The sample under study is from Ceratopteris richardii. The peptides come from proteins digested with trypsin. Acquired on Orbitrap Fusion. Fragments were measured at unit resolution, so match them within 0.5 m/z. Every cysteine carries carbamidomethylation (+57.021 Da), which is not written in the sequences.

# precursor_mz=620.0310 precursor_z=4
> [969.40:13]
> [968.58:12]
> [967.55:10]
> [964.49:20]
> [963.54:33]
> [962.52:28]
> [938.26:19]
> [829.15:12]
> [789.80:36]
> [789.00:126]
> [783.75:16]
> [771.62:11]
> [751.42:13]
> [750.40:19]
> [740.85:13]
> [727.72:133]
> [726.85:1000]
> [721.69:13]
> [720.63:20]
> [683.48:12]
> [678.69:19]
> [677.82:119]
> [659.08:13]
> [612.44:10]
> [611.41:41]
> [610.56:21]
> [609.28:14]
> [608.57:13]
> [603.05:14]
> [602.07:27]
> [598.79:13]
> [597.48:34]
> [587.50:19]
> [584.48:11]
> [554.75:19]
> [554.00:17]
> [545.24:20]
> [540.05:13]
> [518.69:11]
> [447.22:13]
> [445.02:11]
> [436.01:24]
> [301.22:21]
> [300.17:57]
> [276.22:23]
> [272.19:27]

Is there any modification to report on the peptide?
Nope.

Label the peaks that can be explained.
mz,ion
597.48,y15+++
677.82,y18+++ +GIA
726.85,y19+++ +F
789.00,y20+++ +W
300.17,b2 +IW
963.54,b17-H2O++
272.19,a2

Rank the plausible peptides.
IWFGIATAHDFESHDDTTEER
Est. probability: 99%

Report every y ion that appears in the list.
y15, y18, y19 and y20.

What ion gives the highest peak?
You are looking at y19+++ at m/z 726.85, which corresponds to the last 19 residues (FGIATAHDFESHDDTTEER), charge 3+.

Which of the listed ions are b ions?
b2.